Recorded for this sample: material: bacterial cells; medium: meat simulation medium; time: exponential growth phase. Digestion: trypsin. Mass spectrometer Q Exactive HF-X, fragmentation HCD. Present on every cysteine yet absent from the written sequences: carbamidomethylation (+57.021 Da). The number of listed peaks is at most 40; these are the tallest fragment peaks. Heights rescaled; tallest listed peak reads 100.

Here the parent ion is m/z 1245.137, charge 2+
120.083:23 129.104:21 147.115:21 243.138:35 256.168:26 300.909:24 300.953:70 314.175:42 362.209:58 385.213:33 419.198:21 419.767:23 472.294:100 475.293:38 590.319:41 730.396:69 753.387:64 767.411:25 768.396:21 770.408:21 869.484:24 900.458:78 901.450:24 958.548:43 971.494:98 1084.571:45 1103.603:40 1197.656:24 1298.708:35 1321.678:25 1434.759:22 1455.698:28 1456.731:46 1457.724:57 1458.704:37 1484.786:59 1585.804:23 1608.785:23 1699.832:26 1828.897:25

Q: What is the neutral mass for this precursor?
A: In daltons, 2488.259, from (m/z − 1.00728) × 2.

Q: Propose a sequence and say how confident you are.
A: IEAAFEENTGETLLAFYDLGSAK (0.90)

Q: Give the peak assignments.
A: 147.12 [y1]; 362.21 [y4]; 475.29 [y5]; 590.32 [y6]; 753.39 [y7]; 900.46 [y8]; 971.49 [y9]; 1084.57 [y10]; 1197.66 [y11]; 1298.71 [y12]; 1484.79 [y14]; 1585.80 [y15]; 1828.90 [y17]; 243.14 [b2]; 314.18 [b3]; 385.21 [b4]; 129.10 [y1-H2O]; 419.20 [internal EAAF]; 120.08 [imm. F]

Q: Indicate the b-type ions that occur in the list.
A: b2, b3 and b4.